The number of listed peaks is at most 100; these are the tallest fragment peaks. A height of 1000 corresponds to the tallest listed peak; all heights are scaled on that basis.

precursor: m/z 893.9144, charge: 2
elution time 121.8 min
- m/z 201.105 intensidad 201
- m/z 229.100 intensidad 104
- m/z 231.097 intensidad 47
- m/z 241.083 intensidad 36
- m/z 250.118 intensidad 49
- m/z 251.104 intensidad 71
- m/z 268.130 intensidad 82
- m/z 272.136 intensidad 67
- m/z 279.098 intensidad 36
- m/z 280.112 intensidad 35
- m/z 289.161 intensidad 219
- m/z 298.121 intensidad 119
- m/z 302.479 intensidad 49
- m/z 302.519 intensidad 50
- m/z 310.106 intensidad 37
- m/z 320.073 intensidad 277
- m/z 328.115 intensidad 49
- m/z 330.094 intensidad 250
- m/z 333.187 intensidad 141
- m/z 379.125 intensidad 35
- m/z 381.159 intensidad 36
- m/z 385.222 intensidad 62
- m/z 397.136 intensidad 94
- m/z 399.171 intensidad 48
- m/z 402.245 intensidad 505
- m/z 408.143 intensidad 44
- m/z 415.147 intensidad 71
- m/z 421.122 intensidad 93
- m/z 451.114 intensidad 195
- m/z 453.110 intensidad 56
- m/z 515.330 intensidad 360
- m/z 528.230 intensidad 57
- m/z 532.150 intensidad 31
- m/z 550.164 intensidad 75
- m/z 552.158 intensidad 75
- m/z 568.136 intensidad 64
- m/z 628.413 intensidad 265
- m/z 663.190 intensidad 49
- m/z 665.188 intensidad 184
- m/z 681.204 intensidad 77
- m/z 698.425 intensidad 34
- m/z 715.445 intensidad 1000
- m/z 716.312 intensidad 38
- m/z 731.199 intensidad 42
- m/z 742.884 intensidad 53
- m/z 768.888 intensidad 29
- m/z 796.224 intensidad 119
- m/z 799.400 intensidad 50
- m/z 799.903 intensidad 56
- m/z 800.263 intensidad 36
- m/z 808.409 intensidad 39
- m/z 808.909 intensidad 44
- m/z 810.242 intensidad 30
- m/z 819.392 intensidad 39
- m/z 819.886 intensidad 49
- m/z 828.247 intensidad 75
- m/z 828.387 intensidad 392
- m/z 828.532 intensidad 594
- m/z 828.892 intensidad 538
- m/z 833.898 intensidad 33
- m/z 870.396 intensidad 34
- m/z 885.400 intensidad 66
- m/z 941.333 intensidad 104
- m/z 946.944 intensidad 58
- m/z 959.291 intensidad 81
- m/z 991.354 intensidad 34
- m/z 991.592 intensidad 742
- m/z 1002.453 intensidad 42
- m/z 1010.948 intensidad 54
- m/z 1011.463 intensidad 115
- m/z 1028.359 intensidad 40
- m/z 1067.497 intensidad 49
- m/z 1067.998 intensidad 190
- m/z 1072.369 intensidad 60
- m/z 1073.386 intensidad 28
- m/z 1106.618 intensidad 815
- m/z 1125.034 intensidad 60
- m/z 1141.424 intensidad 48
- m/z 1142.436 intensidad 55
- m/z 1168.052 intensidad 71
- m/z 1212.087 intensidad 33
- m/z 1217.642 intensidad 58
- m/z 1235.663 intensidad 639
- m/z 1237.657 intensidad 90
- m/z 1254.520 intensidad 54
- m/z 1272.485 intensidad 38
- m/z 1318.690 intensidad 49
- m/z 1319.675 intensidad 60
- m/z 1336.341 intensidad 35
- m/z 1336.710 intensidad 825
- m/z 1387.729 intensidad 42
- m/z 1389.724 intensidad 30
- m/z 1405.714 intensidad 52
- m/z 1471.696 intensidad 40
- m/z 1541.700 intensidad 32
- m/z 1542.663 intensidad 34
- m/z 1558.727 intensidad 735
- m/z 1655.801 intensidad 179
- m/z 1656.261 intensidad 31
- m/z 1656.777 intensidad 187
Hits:
1. MPC(cys)TEDYLSLILNR, probability 0.90
Mods: cysteinylation on C3; Cleavages seen: 12 of 13; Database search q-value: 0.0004; Protein match: Albumin (ALB, P02769); Residues: 469-482; Organism: Bos taurus
Fragment ions:
201.11,a2
229.10,b2
231.10,internal TE
251.10,internal DY-CO
272.14,y2-NH3
279.10,internal DY
289.16,y2
320.07,internal PC(cys)
385.22,y3-NH3
402.25,y3
421.12,internal PC(cys)T
451.11,b3
453.11,internal C(cys)TE
515.33,y4
550.16,internal PC(cys)TE
552.16,b4
568.14,internal C(cys)TED
628.41,y5
663.19,b5-H2O
665.19,internal PC(cys)TED
681.20,b5
698.43,y6-NH3
715.45,y6
796.22,b6
819.39,y13-H2O^2
819.89,y13-NH3^2
828.25,internal PC(cys)TEDY
828.39,y13^2
828.53,y7
828.89,y13^2 M+1
885.40,precursor-NH3^2
959.29,b7
991.59,y8
1072.37,b8
1106.62,y9
1217.64,y10-H2O
1235.66,y10
1272.49,b10
1318.69,y11-H2O
1319.68,y11-NH3
1336.71,y11
1541.70,y12-NH3
1558.73,y12

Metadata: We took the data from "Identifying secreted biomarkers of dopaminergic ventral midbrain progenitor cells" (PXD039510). The sample is from Homo sapiens. Experimental condition: method: label-free LC-MS/MS, Q Exactive HF-X. Proteolysis was carried out with trypsin. Fragmentation mode: HCD.